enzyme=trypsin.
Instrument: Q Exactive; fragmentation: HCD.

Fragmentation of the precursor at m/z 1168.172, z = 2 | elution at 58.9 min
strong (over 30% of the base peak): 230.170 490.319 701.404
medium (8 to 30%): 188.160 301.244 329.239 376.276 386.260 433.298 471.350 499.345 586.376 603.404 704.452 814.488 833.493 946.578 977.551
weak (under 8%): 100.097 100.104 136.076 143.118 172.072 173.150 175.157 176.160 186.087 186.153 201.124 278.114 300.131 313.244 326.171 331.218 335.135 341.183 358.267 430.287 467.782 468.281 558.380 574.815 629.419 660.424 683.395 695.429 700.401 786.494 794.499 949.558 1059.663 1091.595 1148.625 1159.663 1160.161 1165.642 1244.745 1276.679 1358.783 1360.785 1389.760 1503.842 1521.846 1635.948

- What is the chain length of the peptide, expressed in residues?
  Length: 18 residues.

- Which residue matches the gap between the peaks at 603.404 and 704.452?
  The difference is 101.048, which corresponds to threonine (T), residue mass 101.048.

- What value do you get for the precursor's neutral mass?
  The calculation (m/z − 1.00728) × 2 returns 2334.329 Da.

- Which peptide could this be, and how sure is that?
  [TMT6plex]-VGLSDLYNGQILETIGGK[TMT6plex]
Certainty: 0.99
Other candidates: none in contention

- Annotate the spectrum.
  230.170 -> whole tag, 701.404 -> b(5), 490.319 -> y(3), 386.260 -> b(2), 329.239 -> b(1), 301.244 -> a(1), 603.404 -> y(4), 704.452 -> y(5), 376.276 -> y(1), 433.298 -> y(2), 499.345 -> b(3), 814.488 -> b(6), 471.350 -> a(3), 946.578 -> y(7), 833.493 -> y(6), 977.551 -> b(7), 586.376 -> b(4), 1276.679 -> b(10), 136.076 -> immonium Y, 1091.595 -> b(8), 1059.663 -> y(8), 300.131 -> int NGQ, 1160.161 -> parent-NH3 2+ iso1, 786.494 -> a(6), 358.267 -> a(2), 1389.760 -> b(11), 1148.625 -> b(9), 186.087 -> int GQ, 558.380 -> a(4), 949.558 -> a(7), 1358.783 -> y(11), 1244.745 -> y(10), 683.395 -> b(5)-H2O, 201.124 -> int LS, 1503.842 -> y(12)-H2O, 335.135 -> int YNG, 278.114 -> int YN, 1521.846 -> y(12), 172.072 -> int NG, 1159.663 -> parent-NH3 2+

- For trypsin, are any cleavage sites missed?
  There are none.